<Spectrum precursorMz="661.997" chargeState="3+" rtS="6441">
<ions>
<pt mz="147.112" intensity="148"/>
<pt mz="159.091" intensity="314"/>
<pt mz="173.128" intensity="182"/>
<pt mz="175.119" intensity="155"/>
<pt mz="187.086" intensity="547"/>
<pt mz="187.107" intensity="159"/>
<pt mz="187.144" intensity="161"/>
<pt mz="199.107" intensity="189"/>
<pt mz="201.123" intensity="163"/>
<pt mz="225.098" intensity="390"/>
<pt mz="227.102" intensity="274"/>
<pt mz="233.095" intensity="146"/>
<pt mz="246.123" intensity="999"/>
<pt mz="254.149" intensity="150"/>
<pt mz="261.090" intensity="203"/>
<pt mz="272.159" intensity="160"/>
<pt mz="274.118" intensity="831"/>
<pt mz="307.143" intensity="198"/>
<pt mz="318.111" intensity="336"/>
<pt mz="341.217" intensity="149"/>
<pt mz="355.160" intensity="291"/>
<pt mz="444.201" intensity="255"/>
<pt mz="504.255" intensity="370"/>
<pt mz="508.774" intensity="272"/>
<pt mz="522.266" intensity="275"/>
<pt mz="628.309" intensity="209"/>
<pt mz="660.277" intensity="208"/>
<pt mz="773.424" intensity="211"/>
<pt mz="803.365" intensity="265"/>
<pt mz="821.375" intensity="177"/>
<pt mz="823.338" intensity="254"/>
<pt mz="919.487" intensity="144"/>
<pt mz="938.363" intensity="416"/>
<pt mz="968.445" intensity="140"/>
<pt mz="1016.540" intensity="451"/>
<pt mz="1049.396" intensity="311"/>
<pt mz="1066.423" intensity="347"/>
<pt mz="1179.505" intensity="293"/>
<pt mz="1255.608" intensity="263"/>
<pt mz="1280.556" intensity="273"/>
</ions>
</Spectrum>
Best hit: SHPSIPDSFPEQPAFLSK (90%)
Modifications: none; Calculated mass: 1982.9738 Da; Intensity explained: 28%; From protein: Reticulon-3 (Rtn3, Q9ES97); Taxon: Mus musculus; Order taken from the database: S1-H2, P3-I5, P6-S8, E11-S17
Fragment assignments: y1 at 147.112, b2 at 225.098, internal PEQ at 355.160, b5-H2O at 504.255, y9^2+ at 508.774, b5 at 522.266, y7-NH3 at 773.424, b8-H2O at 803.365, b8 at 821.375, y8 at 919.487, b9 at 968.445, y9 at 1016.540

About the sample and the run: Sampled organism(s): Mus musculus. The sample: material: whole brain; genotype: wild type (Grb2 fl/fl control). The peptides result from digestion with trypsin. Recorded with HCD fragmentation (instrument: Q Exactive Plus).